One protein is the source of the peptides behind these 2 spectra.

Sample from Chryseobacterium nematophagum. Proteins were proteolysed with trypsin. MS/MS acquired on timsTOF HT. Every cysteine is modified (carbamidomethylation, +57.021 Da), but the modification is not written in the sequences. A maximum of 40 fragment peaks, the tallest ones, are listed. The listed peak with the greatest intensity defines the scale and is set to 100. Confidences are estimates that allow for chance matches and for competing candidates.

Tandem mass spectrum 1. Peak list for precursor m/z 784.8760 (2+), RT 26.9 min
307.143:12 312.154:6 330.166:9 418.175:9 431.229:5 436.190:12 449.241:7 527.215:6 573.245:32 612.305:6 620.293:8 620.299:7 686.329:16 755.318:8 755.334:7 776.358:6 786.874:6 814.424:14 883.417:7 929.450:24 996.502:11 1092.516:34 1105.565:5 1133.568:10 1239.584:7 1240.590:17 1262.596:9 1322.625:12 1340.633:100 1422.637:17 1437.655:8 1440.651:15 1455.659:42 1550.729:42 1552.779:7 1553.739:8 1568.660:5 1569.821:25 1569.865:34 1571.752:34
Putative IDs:
#1 LDTFYDKIHECK, high
Annotated peaks: 307.143 -> y2, 312.154 -> b3-H2O, 330.166 -> b3, 418.175 -> y3-H2O, 436.190 -> y3, 527.215 -> int. DTFY, 573.245 -> y4, 620.293 -> y9++, 686.329 -> y5, 755.318 -> b6, 776.358 -> precursor-NH3++, 814.424 -> y6, 883.417 -> b7, 929.450 -> y7, 996.502 -> b8, 1092.516 -> y8, 1105.565 -> a9, 1133.568 -> b9, 1239.584 -> y9, 1262.596 -> b10, 1322.625 -> y10-H2O, 1340.633 -> y10, 1422.637 -> b11, 1437.655 -> y11-H2O, 1455.659 -> y11

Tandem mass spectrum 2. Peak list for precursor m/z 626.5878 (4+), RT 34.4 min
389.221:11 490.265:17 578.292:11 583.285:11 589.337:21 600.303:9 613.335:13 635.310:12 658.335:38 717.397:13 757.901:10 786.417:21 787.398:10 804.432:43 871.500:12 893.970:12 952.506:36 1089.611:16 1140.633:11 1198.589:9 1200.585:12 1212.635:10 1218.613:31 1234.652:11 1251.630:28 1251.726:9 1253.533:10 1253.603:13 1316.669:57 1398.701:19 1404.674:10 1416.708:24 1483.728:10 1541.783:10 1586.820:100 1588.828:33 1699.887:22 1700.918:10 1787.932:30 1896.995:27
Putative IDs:
#1 M[Oxidation]KITVQSIGLTPHEPLESHIEK, high
Annotated peaks: 389.221 -> b3, 490.265 -> b4, 589.337 -> b5, 613.335 -> y5, 658.335 -> y11++, 717.397 -> b6, 786.417 -> b21+++, 787.398 -> b7-NH3, 804.432 -> b7, 893.970 -> y16++, 952.506 -> y8, 1200.585 -> y10-H2O, 1218.613 -> y10, 1398.701 -> y12-H2O, 1416.708 -> y12, 1586.820 -> y14, 1699.887 -> y15, 1896.995 -> y17-H2O

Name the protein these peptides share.
Ribosome-associated translation inhibitor RaiA (D1631_17150, A0A3M7L9B3).

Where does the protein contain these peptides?
MKITVQSIGLTPHEPLESHIEK (1-22), LDTFYDKIHECK (27-38).

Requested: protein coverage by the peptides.
34/96 residues (35%).